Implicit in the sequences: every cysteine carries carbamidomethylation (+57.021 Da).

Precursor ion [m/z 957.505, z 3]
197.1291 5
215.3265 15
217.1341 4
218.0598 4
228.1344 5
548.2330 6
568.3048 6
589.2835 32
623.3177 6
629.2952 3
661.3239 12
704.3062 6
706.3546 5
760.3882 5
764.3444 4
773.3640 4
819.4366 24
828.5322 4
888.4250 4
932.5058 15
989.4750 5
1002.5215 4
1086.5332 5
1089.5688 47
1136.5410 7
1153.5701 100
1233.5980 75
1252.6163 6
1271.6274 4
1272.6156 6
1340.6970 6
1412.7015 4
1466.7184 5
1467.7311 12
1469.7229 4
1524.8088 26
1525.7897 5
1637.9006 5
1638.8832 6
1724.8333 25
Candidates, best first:
1) FISRPENLPVGSNLIPFTAIDPDTEK	strong, 90%
PTMs: none; Calculated mass: 2869.4862 Da; Explained intensity: 35%; From protein: Cadherin-1 (cdh1, Q90Z37); Organism: Danio rerio; Observed mass: 2869.493 Da; Stretches of unproven order: F1-L14, A19-I20, P22-K26
Fragment assignments:
| m/z | ion |
|---|---|
| 568.3048 | PVGSNL internal |
| 589.2835 | y5 |
| 704.3062 | y6 |
| 888.4250 | y8 |
| 932.5058 | b17-18^2 |
| 989.4750 | y9 |
| 1136.5410 | y10 |
| 1233.5980 | y11 |
| 1524.8088 | b14 |
| 1637.9006 | b15 |

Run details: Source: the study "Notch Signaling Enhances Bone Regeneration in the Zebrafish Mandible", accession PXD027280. In terms of species, the sample is from Danio rerio. Experimental condition: material: regenerating mandible tissue. The proteins underwent trypsin digestion. Measured on Q Exactive HF. Fragments with a clear isotope pattern were recalculated as singly charged ions.